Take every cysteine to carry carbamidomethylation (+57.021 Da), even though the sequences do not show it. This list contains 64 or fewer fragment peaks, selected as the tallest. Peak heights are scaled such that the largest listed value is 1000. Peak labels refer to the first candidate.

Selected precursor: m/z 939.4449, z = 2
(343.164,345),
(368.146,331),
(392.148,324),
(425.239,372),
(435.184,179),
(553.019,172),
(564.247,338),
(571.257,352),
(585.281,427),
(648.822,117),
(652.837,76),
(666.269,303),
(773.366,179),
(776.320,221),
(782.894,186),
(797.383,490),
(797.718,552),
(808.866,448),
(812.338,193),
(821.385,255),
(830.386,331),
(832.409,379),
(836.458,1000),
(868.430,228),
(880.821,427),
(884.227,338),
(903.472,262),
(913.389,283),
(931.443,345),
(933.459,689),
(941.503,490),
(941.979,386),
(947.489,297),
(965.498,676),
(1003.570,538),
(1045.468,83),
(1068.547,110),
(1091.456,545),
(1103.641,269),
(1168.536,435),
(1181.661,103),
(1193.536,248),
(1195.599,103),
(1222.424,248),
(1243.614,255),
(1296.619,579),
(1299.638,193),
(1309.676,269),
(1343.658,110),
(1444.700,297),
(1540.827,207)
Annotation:
mz,ion
836.458,y8
965.498,y9
1296.619,y12
564.247,b5-H2O
830.386,y15²⁺
947.489,y9-H2O
913.389,b8
821.385,y15-H2O²⁺
812.338,b7
435.184,b4
648.822,y12²⁺
1195.599,y11
Rank 1: AFESFTETEN[+0.9840]GISAFVK
Reliability: 70%
Next best: n/a

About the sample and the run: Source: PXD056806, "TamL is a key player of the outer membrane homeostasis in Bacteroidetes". Biological source: Flavobacterium johnsoniae. Recorded for this sample: medium: CYE medium. Peptides were generated by digestion with trypsin. The measurements were made on timsTOF Pro.